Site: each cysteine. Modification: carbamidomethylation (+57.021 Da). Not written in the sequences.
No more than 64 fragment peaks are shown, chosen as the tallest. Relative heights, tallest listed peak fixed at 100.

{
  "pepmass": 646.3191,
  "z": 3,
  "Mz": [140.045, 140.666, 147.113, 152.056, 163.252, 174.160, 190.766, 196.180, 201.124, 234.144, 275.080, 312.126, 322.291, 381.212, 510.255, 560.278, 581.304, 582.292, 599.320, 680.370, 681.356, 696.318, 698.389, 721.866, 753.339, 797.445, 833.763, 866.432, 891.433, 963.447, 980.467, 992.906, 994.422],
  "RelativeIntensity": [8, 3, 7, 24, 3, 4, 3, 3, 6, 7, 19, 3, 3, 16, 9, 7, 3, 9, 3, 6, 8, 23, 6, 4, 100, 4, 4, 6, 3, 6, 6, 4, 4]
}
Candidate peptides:
* LGVNNTVVCNLGGEEFSK (0.99)
Calculated mass: 1935.9360 Da
Mass error: -0.3 ppm
Explained intensity: 76%
Bonds covered: 11 of 17
Source protein: 26S rRNA (cytosine-C(5))-methyltransferase nsun-1 (nsun-1, Q9TYV5)
Location: 353-370
Protein's organism: Caenorhabditis elegans
Measured neutral mass: 1935.935 Da
Stretches of unproven order: L1-T6, G13-E14
Marked peaks: y1 at 147.11, int(TV) at 201.12, y2 at 234.14, int(CN) at 275.08, y3 at 381.21, y4 at 510.26, b6-H2O at 581.30, b6-NH3 at 582.29, b6 at 599.32, b7-H2O at 680.37, b7-NH3 at 681.36, y6 at 696.32, b7 at 698.39, y7 at 753.34, b8 at 797.45, y8 at 866.43, y9-NH3 at 963.45, y9 at 980.47

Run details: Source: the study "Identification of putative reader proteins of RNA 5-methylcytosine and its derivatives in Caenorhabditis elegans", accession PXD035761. Sample: Caenorhabditis elegans. Conditions of this sample: material: whole worm lysate, RNA bait pulldown; time: gravid adult; medium: NGM plates with E. coli HB101. Cleavage enzyme: trypsin. Spectra from Q Exactive. Peaks come from MaxQuant's processed lists, in which most multiply charged fragments are given as 1+.